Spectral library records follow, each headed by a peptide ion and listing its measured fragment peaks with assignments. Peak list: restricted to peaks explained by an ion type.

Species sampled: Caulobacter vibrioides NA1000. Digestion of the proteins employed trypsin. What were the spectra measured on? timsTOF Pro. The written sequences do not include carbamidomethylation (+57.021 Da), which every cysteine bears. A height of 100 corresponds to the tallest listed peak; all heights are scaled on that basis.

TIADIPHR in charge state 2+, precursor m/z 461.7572
215.14 [2%](b2) 312.18 [1%](y2) 354.69 [1%](y6²⁺) 392.20 [7%](y3-NH3) 397.21 [3%](int(ADIP))
409.23 [29%](y3) 504.30 [1%](y4-H2O) 505.29 [2%](y4-NH3) 522.31 [28%](y4) 619.32 [2%](y5-H2O)
637.34 [15%](y5) 708.38 [100%](y6) 748.40 [1%](b7)
Est. probability: 99%

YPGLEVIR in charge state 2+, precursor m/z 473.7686
300.15 [4%](int(GLE)) 387.27 [5%](y3) 397.20 [2%](int(PGLE)) 496.27 [2%](int(PGLEV)) 516.32 [16%](y4)
629.39 [7%](y5) 669.40 [2%](y6-NH3) 686.42 [97%](y6) 783.47 [100%](y7) 946.54 [8%](prec)
Est. probability: 99%

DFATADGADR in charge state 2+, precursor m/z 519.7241
235.11 [66%](a2) 263.10 [24%](b2) 334.14 [6%](b3) 344.15 [3%](y3-NH3) 379.67 [5%](y8-H2O²⁺)
418.20 [60%](y4) 516.20 [3%](y5-NH3) 533.23 [33%](y5) 604.27 [62%](y6) 705.31 [99%](y7)
758.34 [26%](y8-H2O) 776.35 [100%](y8)
Est. probability: 99%